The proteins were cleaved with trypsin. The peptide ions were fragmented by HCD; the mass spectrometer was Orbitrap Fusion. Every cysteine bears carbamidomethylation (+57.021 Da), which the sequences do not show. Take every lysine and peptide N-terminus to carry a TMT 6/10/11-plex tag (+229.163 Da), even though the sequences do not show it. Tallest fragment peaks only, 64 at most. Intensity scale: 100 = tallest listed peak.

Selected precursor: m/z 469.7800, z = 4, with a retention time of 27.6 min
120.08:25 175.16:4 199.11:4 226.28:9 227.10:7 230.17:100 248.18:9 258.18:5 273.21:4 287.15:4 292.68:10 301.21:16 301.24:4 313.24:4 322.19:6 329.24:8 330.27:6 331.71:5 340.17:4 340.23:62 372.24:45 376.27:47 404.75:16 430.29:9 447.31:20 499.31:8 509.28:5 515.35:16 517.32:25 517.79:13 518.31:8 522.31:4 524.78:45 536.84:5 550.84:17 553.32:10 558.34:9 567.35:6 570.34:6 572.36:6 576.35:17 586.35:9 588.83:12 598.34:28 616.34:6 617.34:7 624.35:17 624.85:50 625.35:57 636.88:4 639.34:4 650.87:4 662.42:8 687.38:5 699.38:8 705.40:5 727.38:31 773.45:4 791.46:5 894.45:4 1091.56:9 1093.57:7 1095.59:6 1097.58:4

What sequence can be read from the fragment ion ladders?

Taking the precursor at m/z 469.7800 with its charge of 4+, we get a neutral mass of 1875.091 Da.

y series, read from the C-terminus, beginning at water plus a proton (19.018):
y1 376.27: +357.25 = K(+229.16)
y2 447.31: +71.04 = A
y3 576.35: +129.04 = E
y4 705.40: +129.05 = E
MH+ - last y ion: 1170.70 = a stretch that the mass alone does not identify

Take a proton (1.007) as the start and read the b series from the N-terminus:
b1 329.24: +328.23 = V with the terminal +229.16
b2 430.29: +101.05 = T
b3 517.32: +87.03 = S

Between the cleavages of b 517.32 and y 705.40, by the precursor mass: 654.39 = a stretch that the mass alone does not identify

These steps get as far as VTS[654.39 Da]EEAK, leaving the gaps open.

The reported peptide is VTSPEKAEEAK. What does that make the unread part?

654.39 = PEK[+229.1629]A (calculated 654.390)
Its calculated mass is 1875.092 Da, and the precursor gives 1875.091.

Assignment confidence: 0.99
Matched peaks:
230.17  tag ion
301.24  a1
329.24  b1
376.27  y1
430.29  b2
447.31  y2
499.31  b3-H2O
517.32  b3
550.84  b6++
558.34  y3-H2O
567.35  y6++
576.35  y3
586.35  b7++
650.87  b8++
705.40  y4